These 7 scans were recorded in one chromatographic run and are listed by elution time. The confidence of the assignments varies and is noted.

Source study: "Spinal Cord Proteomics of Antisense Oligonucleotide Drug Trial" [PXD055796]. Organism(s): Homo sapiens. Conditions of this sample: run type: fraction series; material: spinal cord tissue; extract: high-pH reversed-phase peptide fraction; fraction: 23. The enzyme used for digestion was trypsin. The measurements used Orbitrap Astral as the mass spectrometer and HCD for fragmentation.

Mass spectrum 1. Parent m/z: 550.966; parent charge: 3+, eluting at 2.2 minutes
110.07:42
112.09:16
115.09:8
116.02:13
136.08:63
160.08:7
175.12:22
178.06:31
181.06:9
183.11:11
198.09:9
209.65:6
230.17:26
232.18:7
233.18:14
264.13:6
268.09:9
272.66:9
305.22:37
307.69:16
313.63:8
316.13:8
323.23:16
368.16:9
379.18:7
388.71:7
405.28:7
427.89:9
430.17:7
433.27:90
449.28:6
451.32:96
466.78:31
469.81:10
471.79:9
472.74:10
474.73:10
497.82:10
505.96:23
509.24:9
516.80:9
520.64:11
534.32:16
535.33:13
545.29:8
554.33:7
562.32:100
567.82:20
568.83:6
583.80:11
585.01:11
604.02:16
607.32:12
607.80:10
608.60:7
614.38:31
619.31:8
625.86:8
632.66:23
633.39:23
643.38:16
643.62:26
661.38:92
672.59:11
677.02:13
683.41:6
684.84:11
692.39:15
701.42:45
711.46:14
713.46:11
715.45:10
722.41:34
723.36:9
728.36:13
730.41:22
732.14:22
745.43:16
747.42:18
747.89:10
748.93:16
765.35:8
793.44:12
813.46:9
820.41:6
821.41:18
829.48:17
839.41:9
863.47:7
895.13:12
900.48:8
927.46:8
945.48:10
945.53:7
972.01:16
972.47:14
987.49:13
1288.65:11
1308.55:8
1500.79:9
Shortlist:
#1 (tmtpro)-QEVC(cam)QSYK(tmtpro) selected as M+1, probability 99%
Modified residues: a TMTpro tag on the N-terminus, carbamidomethylation on C4 and a TMTpro tag on K8
Backbone bonds with an ion: 7 of 7
Annotation: 451.32 = y_1 +K(tmtpro), 614.38 = y_2 +Y, 307.69 = y_2^2, 701.42 = y_3 +S, 829.48 = y_4 +Q, 433.27 = b_1 +(tmtpro)-Q, 562.32 = b_2 +E, 661.38 = b_3 +V, 821.41 = b_4 +C(cam), 683.41 = y_3-H2O, 545.29 = b_2-NH3, 405.28 = a_1, 534.32 = a_2, 633.39 = a_3, 136.08 = Y immonium, 305.22 = whole tag

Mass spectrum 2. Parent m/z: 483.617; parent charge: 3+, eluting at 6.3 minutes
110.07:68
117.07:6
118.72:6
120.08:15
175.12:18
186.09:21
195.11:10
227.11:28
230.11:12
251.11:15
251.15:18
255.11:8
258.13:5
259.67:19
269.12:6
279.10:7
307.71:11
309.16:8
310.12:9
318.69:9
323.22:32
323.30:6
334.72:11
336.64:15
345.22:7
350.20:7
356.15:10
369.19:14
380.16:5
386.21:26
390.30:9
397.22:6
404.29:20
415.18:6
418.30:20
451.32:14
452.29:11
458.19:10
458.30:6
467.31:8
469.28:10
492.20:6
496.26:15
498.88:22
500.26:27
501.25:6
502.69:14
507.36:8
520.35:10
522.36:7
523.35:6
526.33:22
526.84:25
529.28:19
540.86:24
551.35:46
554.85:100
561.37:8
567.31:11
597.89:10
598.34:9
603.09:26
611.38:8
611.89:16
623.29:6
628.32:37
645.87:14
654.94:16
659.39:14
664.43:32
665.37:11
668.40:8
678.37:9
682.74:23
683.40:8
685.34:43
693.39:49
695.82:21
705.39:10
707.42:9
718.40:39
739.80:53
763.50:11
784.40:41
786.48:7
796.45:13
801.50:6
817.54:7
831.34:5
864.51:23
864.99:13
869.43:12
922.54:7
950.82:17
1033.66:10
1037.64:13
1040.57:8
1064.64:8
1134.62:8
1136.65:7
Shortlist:
#1 (tmtpro)-VFIVGGANPNR selected as M+1, probability 99%
Modified residues: a TMTpro tag on the N-terminus
Backbone bonds with an ion: 8 of 10
Annotation: 175.12 = y_1 +R, 386.21 = y_3 +PN, 500.26 = y_4 +N, 628.32 = y_6 +GA, 685.34 = y_7 +G, 784.40 = y_8 +V, 404.29 = b_1 +(tmtpro)-V, 551.35 = b_2 +F, 664.43 = b_3 +I, 763.50 = b_4 +V, 369.19 = y_3-NH3, 523.35 = a_2, 186.09 = internal GGA, 120.08 = F immonium

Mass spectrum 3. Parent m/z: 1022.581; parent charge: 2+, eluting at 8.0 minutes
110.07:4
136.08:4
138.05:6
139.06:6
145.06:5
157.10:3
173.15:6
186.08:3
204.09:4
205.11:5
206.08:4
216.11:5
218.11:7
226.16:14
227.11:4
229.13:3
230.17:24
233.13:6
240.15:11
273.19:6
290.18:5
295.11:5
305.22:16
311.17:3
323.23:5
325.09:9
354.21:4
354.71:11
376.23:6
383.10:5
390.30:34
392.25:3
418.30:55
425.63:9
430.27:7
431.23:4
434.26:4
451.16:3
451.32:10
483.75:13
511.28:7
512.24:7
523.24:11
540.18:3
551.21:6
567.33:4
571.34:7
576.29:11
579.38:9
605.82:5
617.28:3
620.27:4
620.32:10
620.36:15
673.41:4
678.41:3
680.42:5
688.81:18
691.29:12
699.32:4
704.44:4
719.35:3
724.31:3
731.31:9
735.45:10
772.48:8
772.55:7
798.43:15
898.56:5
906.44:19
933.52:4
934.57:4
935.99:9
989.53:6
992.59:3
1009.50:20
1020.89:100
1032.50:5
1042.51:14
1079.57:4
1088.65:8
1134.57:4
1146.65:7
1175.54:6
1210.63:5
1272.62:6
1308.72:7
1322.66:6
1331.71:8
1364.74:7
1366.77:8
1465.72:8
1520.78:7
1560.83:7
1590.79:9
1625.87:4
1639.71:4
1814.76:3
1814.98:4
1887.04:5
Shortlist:
#1 (tmtpro)-LPYGYGPGGVAGAAGK(tmtpro) selected as M+1, probability 50%
Annotation: 451.32 = y_1 +K(tmtpro), 579.38 = y_3 +AG, 934.57 = y_8, 1088.65 = y_10 +PG, 1308.72 = y_12 +YG, 1625.87 = y_15 +PYG, 418.30 = b_1 +(tmtpro)-L, 678.41 = b_3 +PY, 735.45 = b_4 +G, 390.30 = a_1

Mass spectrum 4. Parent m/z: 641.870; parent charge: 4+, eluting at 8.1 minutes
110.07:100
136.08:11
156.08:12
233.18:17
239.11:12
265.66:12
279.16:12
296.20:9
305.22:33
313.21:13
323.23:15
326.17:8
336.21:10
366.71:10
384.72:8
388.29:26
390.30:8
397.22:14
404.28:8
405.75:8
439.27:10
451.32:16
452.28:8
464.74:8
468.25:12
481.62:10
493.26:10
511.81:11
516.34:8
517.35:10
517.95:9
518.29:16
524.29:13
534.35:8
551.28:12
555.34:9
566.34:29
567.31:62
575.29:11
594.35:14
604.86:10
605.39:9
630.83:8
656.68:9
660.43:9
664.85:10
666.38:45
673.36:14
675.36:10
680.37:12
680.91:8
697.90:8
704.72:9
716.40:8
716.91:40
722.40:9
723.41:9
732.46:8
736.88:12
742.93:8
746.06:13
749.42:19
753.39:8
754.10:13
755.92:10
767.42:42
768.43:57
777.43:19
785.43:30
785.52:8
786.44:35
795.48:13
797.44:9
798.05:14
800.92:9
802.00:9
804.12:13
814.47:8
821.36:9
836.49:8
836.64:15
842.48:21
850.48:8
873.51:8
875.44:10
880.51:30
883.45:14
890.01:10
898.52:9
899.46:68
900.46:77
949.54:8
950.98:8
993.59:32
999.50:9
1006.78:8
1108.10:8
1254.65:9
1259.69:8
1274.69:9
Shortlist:
#1 (tmtpro)-FDVTLLHTK(tmtpro)PEVAAQER selected as M+2, probability 99%
Modified residues: a TMTpro tag on the N-terminus and a TMTpro tag on K9
Backbone bonds with an ion: 9 of 16
Annotation: 673.36 = y_6, 899.46 = y_8 +PE, 716.91 = y_10^2 +TK(tmtpro), 785.43 = y_11^2 +H, 898.52 = y_13^2 +LL, 452.28 = b_1 +(tmtpro)-F, 567.31 = b_2 +D, 666.38 = b_3 +V, 767.42 = b_4 +T, 880.51 = b_5 +L, 993.59 = b_6 +L, 555.34 = b_9^3 +HTK(tmtpro), 890.01 = y_13-NH3^2, 749.42 = b_4-H2O, 326.17 = internal PEV, 110.07 = H immonium, 305.22 = whole tag, 768.43 = b_4 isotope, 900.46 = y_8 isotope

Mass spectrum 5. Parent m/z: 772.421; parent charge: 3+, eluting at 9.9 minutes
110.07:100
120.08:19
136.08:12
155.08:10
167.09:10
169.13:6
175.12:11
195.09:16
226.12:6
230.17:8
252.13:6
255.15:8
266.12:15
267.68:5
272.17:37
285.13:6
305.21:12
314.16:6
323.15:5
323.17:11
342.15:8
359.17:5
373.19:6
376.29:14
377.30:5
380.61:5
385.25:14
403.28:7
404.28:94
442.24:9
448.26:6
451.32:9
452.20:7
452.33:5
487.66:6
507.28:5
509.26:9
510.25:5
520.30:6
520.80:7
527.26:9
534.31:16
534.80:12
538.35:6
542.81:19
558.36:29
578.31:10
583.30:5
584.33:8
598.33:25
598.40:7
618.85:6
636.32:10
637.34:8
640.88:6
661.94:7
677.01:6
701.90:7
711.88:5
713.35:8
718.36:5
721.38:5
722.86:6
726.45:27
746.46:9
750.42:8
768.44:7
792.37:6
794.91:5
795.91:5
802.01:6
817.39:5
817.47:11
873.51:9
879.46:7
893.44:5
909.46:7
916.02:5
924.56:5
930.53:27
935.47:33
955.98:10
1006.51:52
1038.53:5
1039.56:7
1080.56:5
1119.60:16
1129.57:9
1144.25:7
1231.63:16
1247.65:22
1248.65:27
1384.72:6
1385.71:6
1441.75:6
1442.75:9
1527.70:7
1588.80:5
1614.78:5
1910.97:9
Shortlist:
#1 (tmtpro)-VPGPAFGHQIAYC(cam)NLLPR selected as M+1, probability 99%
Modified residues: a TMTpro tag on the N-terminus and carbamidomethylation on C13
Backbone bonds with an ion: 12 of 17
Annotation: 175.12 = y_1 +R, 272.17 = y_2 +P, 385.25 = y_3 +L, 935.47 = y_7, 1006.51 = y_8 +A, 1119.60 = y_9 +I, 1247.65 = y_10 +Q, 1384.72 = y_11 +H, 1441.75 = y_12 +G, 721.38 = y_12^2, 1588.80 = y_13 +F, 794.91 = y_13^2, 1910.97 = y_17, 955.98 = y_17^2, 404.28 = b_1 +(tmtpro)-V, 558.36 = b_3 +PG, 726.45 = b_5 +PA, 873.51 = b_6 +F, 930.53 = b_7 +G, 534.31 = b_8^2 +H, 598.33 = b_9^2 +Q, 255.15 = y_2-NH3, 376.29 = a_1, 167.09 = internal GH-CO, 195.09 = internal GH, 226.12 = internal GPA, 252.13 = internal PGP, 266.12 = internal HQ, 323.15 = internal GHQ, 323.17 = internal PGPA, 342.15 = internal FGH, 510.25 = internal PAFGH, 527.26 = internal PGPAFG, 110.07 = H immonium, 120.08 = F immonium, 136.08 = Y immonium, 305.21 = whole tag, 1248.65 = y_10 isotope, 1385.71 = y_11 isotope, 1442.75 = y_12 isotope

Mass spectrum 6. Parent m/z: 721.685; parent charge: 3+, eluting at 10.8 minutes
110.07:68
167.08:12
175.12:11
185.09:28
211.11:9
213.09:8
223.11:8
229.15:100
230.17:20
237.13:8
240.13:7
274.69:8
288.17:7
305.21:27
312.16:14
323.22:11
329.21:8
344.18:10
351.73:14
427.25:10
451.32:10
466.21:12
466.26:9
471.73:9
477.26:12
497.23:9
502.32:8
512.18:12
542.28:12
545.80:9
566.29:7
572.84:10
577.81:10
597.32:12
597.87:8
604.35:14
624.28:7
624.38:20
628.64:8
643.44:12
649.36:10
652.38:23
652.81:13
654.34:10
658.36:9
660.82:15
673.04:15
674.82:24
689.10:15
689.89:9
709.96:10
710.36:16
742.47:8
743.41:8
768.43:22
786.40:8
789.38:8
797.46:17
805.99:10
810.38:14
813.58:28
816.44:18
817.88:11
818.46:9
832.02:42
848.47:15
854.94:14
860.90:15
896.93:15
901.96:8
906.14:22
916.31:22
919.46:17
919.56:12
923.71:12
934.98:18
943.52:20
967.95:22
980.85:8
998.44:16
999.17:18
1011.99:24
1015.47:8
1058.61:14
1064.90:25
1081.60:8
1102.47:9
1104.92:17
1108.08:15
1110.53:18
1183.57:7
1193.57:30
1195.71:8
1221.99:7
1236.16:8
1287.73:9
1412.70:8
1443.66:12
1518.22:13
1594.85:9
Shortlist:
#1 (tmtpro)-AFEDDDITHVEGSVDPI, probability 45%
Annotation: 229.15 = y_2 +PI, 344.18 = y_3 +D, 1110.53 = b_7, 674.82 = b_9^2 +TH, 860.90 = b_13^2, 967.95 = b_15^2 +VD, 1193.57 = b_8-H2O, 110.07 = H immonium, 305.21 = whole tag

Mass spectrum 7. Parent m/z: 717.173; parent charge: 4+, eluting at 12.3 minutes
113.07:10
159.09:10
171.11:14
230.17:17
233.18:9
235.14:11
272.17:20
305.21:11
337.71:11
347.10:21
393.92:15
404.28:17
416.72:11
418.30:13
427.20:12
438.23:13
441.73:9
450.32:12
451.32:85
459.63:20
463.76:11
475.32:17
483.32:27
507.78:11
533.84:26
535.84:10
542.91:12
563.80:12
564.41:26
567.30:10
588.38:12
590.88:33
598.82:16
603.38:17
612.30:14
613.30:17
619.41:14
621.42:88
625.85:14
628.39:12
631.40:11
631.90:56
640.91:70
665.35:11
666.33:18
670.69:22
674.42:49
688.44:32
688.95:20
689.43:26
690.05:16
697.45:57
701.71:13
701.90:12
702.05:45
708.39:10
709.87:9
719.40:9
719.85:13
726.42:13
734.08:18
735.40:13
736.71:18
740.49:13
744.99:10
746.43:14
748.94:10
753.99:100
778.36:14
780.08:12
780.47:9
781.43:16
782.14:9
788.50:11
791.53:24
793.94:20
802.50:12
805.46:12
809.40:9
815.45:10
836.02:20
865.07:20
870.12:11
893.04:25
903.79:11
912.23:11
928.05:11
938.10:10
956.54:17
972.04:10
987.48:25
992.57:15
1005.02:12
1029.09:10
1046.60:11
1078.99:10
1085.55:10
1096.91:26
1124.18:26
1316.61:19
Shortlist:
#1 (tmtpro)-K(tmtpro)VETITIIYDC(cam)EGLGLK(tmtpro) selected as M+1, probability 99%
Modified residues: a TMTpro tag on the N-terminus, a TMTpro tag on K1, carbamidomethylation on C11 and a TMTpro tag on K17
Backbone bonds with an ion: 10 of 16
Annotation: 451.32 = y_1 +K(tmtpro), 564.41 = y_2 +L, 621.42 = y_3 +G, 791.53 = y_5 +GL, 483.32 = b_3^2 +(tmtpro)-K(tmtpro)VE, 533.84 = b_4^2 +T, 640.91 = b_6^2 +IT, 697.45 = b_7^2 +I, 753.99 = b_8^2 +I, 893.04 = b_10^2 +YD, 631.90 = b_6-H2O^2, 688.44 = b_7-H2O^2, 744.99 = b_8-H2O^2, 347.10 = internal C(cam)EG, 305.21 = whole tag